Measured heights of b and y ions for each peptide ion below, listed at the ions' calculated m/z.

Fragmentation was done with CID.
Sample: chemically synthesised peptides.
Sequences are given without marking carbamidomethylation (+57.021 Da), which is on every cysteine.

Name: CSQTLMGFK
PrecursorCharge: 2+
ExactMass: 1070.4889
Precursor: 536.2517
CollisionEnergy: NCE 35
Ion m/z & Intensity & annotation \\
241.625 & 8 & y(4)^2 \\
248.070 & 278 & b(2) \\
294.181 & 62 & y(2) \\
298.167 & 6 & y(5)^2 \\
348.691 & 21 & y(6)^2 \\
351.203 & 635 & y(3) \\
376.129 & 208 & b(3) \\
412.720 & 37 & y(7)^2 \\
456.236 & 51 & y(8)^2 \\
477.176 & 184 & b(4) \\
482.243 & 795 & y(4) \\
590.260 & 132 & b(5) \\
595.327 & 401 & y(5) \\
696.375 & 907 & y(6) \\
721.301 & 208 & b(6) \\
778.322 & 58 & b(7) \\
824.433 & 999 & y(7) \\
911.466 & 157 & y(8) \\
925.391 & 207 & b(8) \\
END

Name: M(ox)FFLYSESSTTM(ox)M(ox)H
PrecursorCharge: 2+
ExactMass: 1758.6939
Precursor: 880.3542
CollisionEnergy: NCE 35
Ion m/z & Intensity & annotation \\
295.111 & 116 & b(2) \\
303.112 & 31 & y(2) \\
442.180 & 503 & b(3) \\
450.148 & 115 & y(3) \\
551.195 & 244 & y(4) \\
555.264 & 251 & b(4) \\
603.226 & 19 & y(10)^2 \\
652.243 & 335 & y(5) \\
718.327 & 479 & b(5) \\
733.302 & 100 & y(12)^2 \\
739.275 & 374 & y(6) \\
805.359 & 999 & b(6) \\
806.837 & 46 & y(13)^2 \\
826.307 & 583 & y(7) \\
END

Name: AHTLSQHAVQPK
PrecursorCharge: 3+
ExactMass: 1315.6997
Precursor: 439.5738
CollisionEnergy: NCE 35
Ion m/z & Intensity & annotation \\
147.113 & 1 & y(1) \\
209.103 & 208 & b(2) \\
236.150 & 1 & y(4)^2 \\
244.166 & 48 & y(2) \\
255.637 & 1 & b(5)^2 \\
310.151 & 39 & b(3) \\
319.666 & 5 & b(6)^2 \\
340.198 & 79 & y(6)^2 \\
372.224 & 22 & y(3) \\
388.196 & 100 & b(7)^2 \\
404.227 & 23 & y(7)^2 \\
423.714 & 115 & b(8)^2 \\
447.743 & 47 & y(8)^2 \\
471.293 & 133 & y(4) \\
473.249 & 40 & b(9)^2 \\
504.285 & 120 & y(9)^2 \\
510.267 & 11 & b(5) \\
537.278 & 82 & b(10)^2 \\
542.330 & 150 & y(5) \\
554.809 & 999 & y(10)^2 \\
585.804 & 21 & b(11)^2 \\
623.339 & 16 & y(11)^2 \\
638.326 & 30 & b(6) \\
679.389 & 36 & y(6) \\
775.385 & 4 & b(7) \\
807.447 & 4 & y(7) \\
846.422 & 3 & b(8) \\
894.479 & 15 & y(8) \\
945.490 & 1 & b(9) \\
1073.549 & 1 & b(10) \\
END

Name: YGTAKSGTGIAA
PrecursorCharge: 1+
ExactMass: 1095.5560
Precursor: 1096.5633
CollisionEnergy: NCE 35
Ion m/z & Intensity & annotation \\
322.140 & 8 & b(3) \\
393.177 & 32 & b(4) \\
432.245 & 6 & y(5) \\
521.272 & 119 & b(5) \\
576.299 & 26 & y(7) \\
608.304 & 105 & b(6) \\
665.325 & 41 & b(7) \\
704.394 & 138 & y(8) \\
766.373 & 158 & b(8) \\
775.431 & 54 & y(9) \\
823.394 & 115 & b(9) \\
876.479 & 53 & y(10) \\
933.500 & 13 & y(11) \\
936.479 & 999 & b(10) \\
1007.516 & 738 & b(11) \\
END

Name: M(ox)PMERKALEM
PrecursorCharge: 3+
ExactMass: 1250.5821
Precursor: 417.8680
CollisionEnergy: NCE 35
Ion m/z & Intensity & annotation \\
150.058 & 223 & y(1) \\
245.095 & 159 & b(2) \\
279.101 & 50 & y(2) \\
296.162 & 25 & y(5)^2 \\
331.143 & 75 & b(5)^2 \\
374.213 & 899 & y(6)^2 \\
392.185 & 37 & y(3) \\
395.191 & 181 & b(6)^2 \\
430.710 & 27 & b(7)^2 \\
463.222 & 33 & y(4) \\
487.252 & 157 & b(8)^2 \\
504.254 & 61 & y(8)^2 \\
505.179 & 80 & b(4) \\
551.773 & 999 & b(9)^2 \\
552.781 & 618 & y(9)^2 \\
591.317 & 35 & y(5) \\
747.418 & 53 & y(6) \\
876.461 & 4 & y(7) \\
END